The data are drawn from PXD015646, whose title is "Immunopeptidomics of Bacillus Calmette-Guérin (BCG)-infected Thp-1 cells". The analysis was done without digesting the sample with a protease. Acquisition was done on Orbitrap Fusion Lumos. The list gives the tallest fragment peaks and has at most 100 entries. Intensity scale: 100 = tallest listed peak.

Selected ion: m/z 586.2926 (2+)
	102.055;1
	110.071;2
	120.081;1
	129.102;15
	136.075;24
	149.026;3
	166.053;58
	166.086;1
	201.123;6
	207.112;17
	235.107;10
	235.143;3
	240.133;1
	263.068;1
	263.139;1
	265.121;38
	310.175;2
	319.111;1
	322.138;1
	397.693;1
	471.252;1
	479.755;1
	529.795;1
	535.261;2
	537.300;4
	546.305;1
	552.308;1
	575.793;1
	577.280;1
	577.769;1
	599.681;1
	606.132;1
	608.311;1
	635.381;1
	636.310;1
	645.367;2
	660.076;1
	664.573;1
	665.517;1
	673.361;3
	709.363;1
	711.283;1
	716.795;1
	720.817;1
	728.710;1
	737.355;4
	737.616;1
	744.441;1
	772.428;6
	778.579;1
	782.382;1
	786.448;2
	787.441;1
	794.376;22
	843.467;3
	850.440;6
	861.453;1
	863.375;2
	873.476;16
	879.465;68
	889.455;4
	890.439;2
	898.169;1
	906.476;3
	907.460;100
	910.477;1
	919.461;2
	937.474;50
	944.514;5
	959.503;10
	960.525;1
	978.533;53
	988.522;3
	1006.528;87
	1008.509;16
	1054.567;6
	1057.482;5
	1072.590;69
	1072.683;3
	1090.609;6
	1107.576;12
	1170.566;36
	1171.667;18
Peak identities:
- 907.460: b9
- 1006.528: b10
- 879.465: a9
- 166.053: y1
- 978.533: a10
- 937.474: y9
- 265.121: y2
- 136.075: imm Y
- 794.376: b8
- 207.112: a2
- 873.476: y9-CH4SO
- 1008.509: y10
- 235.107: b2
- 850.440: y8
- 201.123: y2-CH4SO
- 944.514: y10-CH4SO
- 737.355: b7
- 889.455: b9-H2O
- 988.522: b10-H2O
- 919.461: y9-H2O
- 535.261: b5
- 890.439: b9-NH3
- 786.448: y8-CH4SO
- 102.055: y1-CH4SO
- 709.363: a7
- 577.280: parent-H2O++
- 322.138: b3
- 608.311: a6
- 397.693: b8++
- 636.310: b6
Best candidate: YASGRTTGIVM(ox) [99%]
PTMs: oxidation on M11
Molecular formula: C49H82N14O17S
Monoisotopic mass: 1170.5703 Da
Share of listed intensity explained: 71%
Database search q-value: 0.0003
Measured neutral mass: 1170.571 Da
Residues whose order the peaks leave open: G4-R5